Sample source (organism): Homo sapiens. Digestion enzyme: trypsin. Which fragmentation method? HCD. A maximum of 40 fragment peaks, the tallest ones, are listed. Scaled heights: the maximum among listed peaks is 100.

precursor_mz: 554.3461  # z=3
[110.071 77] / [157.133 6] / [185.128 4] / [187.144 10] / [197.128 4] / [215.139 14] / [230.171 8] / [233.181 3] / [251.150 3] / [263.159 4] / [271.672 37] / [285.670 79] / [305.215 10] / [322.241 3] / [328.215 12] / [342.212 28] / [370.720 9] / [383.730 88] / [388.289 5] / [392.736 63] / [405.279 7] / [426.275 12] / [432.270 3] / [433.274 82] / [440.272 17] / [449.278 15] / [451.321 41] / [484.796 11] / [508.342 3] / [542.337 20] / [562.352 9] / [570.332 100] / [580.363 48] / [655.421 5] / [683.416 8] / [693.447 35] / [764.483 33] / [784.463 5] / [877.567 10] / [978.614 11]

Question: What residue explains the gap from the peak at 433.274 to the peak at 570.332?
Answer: Spacing 137.058 -> histidine (H), residue mass 137.059.

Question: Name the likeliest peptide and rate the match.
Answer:
* [TMTpro]-QHITLALEK[TMTpro], 0.99

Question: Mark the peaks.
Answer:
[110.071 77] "imm H" / [157.133 6] "int(LA-CO)" / [185.128 4] "int(LA)" / [187.144 10] "int(IT-CO)" / [197.128 4] "int(IT-H2O)" / [215.139 14] "int(IT)" / [230.171 8] "n/a" / [233.181 3] "n/a" / [251.150 3] "int(HI)" / [263.159 4] "n/a" / [271.672 37] "n/a" / [285.670 79] "b2++" / [305.215 10] "tag ion" / [322.241 3] "n/a" / [328.215 12] "n/a" / [342.212 28] "b3++" / [370.720 9] "n/a" / [383.730 88] "b4-H2O++" / [388.289 5] "n/a" / [392.736 63] "b4++" / [405.279 7] "a1" / [426.275 12] "n/a" / [432.270 3] "n/a" / [433.274 82] "b1" / [440.272 17] "b5-H2O++" / [449.278 15] "b5++" / [451.321 41] "y1" / [484.796 11] "b6++" / [508.342 3] "n/a" / [542.337 20] "a2" / [562.352 9] "y2-H2O" / [570.332 100] "b2" / [580.363 48] "y2" / [655.421 5] "a3" / [683.416 8] "b3" / [693.447 35] "y3" / [764.483 33] "y4" / [784.463 5] "b4" / [877.567 10] "y5" / [978.614 11] "y6"

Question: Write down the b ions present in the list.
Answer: b1, b2, b3, b4, b5 and b6.

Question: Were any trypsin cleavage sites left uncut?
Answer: Missed sites: 0.